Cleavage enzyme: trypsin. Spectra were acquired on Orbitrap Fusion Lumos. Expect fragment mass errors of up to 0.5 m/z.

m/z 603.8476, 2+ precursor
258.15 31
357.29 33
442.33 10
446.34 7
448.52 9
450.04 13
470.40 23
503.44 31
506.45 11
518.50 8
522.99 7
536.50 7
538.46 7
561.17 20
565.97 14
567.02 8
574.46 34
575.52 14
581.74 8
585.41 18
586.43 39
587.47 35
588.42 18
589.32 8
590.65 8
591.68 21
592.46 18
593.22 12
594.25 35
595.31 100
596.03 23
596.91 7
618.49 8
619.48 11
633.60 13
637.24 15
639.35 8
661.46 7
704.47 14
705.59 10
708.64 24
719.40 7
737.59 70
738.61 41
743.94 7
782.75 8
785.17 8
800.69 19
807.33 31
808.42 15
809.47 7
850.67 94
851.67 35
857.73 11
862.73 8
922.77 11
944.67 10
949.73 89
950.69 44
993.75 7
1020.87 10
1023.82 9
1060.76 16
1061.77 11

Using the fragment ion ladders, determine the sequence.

The precursor ion at m/z 603.8476 carries charge 2+, so its neutral mass is 1205.681 Da.

We read the y series from the C-terminus, starting from water plus a proton (19.018):
y? 446.34: +427.32 = residues not identified by this step
y? 503.44: +57.10 = G
y? 574.46: +71.02 = A
y? 737.59: +163.13 = Y
y? 850.67: +113.08 = L/I
y? 949.73: +99.06 = V
y? 1020.87: +71.14 = A
Gap between the last y ion and the whole peptide (MH+): 185.82 = W

b series | from N-terminus | start H+ (1.007):
b2 258.15: +257.14 = a gap that fits A + W, or E + K/Q, or R + T (order open)
b3 357.29: +99.14 = V
b4 470.40: +113.11 = L/I
b5 633.60: +163.20 = Y
b6 704.47: +70.87 = A
b? 1060.76: +356.29 = residues not identified by this step
What remains between the final b ion and the whole peptide (MH+, less water)? 127.92 = K/Q

The complement of y 446.34 lies 299.40 from b 1060.76: a gap that fits L/I + W (order open)

Reading, N- to C-terminus: WAVLYAG<gap 299.40>(K/Q) (unresolved stretches are given as masses). L is written for L/I.

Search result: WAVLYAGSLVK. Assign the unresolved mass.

SLV accounts for the 299.40 gap (calc. 299.185).
Peptide mass: 1205.681 Da (calculated).

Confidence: confident
Matched peaks:
ion	m/z
parent-H2O^2	595.31
y8	850.67
y9	949.73
y7	737.59
y9 isotope	950.69
y7 isotope	738.61
y8 isotope	851.67
y6	574.46
b3	357.29
b2	258.15
y5	503.44
b4	470.40
b10	1060.76
b6	704.47
y6 isotope	575.52
b5	633.60
b10 isotope	1061.77
a4	442.33
y10	1020.87
y4	446.34
y7-H2O	719.40